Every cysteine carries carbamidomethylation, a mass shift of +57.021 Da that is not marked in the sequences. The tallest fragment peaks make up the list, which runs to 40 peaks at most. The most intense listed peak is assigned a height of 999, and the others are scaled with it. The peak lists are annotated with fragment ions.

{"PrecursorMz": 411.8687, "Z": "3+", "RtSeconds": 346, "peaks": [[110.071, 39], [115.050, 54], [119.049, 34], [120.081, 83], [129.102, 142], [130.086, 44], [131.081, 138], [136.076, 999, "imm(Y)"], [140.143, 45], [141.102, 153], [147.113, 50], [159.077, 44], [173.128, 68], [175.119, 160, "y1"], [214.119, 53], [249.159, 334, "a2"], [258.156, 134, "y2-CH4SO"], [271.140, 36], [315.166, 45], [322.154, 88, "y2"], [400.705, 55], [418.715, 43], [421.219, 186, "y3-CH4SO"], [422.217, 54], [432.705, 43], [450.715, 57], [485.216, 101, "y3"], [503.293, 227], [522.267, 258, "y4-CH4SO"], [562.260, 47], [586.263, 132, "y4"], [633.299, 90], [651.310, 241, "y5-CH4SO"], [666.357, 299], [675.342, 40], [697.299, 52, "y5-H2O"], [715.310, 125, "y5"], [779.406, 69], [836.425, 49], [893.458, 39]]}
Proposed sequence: YIK[+114.0429]ETYM[+15.9949]R [99%]
Mods: a diglycine remnant of ubiquitin on K3 and oxidation on M7 | Elemental formula: C54H84N14O17S | Mass error: -1.4 ppm | Intensity explained: 57% | Bond coverage: 5 of 7 | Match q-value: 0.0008 | Residues the ladder does not order: Y1-K3

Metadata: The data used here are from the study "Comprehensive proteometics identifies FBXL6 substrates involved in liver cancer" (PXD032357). organism=Mus musculus. Sample details: material: liver tissue; health: tumour-adjacent tissue. enzyme=trypsin. Data were collected with HCD fragmentation on Orbitrap Fusion.